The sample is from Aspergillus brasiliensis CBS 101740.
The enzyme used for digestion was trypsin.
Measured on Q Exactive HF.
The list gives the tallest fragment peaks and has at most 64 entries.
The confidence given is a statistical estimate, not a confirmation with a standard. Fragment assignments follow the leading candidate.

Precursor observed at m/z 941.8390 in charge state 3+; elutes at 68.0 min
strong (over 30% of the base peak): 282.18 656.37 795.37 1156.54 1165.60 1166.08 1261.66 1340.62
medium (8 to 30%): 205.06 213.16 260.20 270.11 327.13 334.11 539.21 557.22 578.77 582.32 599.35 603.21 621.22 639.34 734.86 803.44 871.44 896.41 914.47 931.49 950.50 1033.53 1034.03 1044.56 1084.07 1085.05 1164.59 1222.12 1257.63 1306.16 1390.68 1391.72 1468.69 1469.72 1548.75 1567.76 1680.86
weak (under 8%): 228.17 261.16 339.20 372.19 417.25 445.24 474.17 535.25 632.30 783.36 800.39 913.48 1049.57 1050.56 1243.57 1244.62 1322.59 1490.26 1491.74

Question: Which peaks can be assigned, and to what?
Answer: {"y2": 260.20, "y4": 535.25, "y6": 795.37, "y7": 896.41, "y9": 1156.54, "y9++": 578.77, "y10": 1243.57, "y11": 1340.62, "y12": 1468.69, "y12++": 734.86, "y13": 1567.76, "y14": 1680.86, "y18++": 1033.53, "y19++": 1084.07, "y20++": 1165.60, "y21++": 1222.12, "y22++": 1257.63, "y23++": 1306.16, "b2": 213.16, "y11-H2O": 1322.59, "int PAI": 282.18, "int PAIY": 445.24, "y18++ iso1": 1034.03}

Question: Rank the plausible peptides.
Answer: IVPAIYTGNTIIVKPSPYTPYC[+57.0215]DLK, 0.99
Likely also present: M[+15.9949]GEGTEPDVFFGPLQNK (2+, m/z 941.44): b2 205.06, y2 261.16, b3 334.11, y5 599.35, b6 621.22, y6 656.37, y7 803.44, y8 950.50, y9 1049.57, y11 1261.66, y13 1491.74, y14 1548.75